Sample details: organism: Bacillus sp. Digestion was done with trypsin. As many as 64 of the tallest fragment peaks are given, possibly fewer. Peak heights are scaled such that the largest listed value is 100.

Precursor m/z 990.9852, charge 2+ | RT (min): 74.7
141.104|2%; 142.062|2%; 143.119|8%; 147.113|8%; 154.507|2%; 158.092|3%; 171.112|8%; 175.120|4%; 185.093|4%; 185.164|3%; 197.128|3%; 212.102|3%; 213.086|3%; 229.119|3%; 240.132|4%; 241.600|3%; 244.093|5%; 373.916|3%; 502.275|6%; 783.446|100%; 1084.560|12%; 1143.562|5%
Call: GLEFMGVYWDPALNNVR
Estimated probability: 0.90
Mods: none | Theoretical neutral mass: 1979.9564 Da | Error: -0.3 ppm | Backbone bonds with an ion: 5 of 16 | Residues the ladder does not order: G1-L2, E3-Y8, W9-D10, P11-L13, N14-V16
Peak labels:
| m/z | ion |
|---|---|
| 175.120 | y1 +R |
| 502.275 | y4 +NNV |
| 783.446 | y7 +PAL |
| 1084.560 | y9 +WD |
| 171.112 | b2 +GL |
| 158.092 | y1-NH3 |
| 143.119 | a2 |
| 185.093 | int. DP-CO |
| 213.086 | int. DP |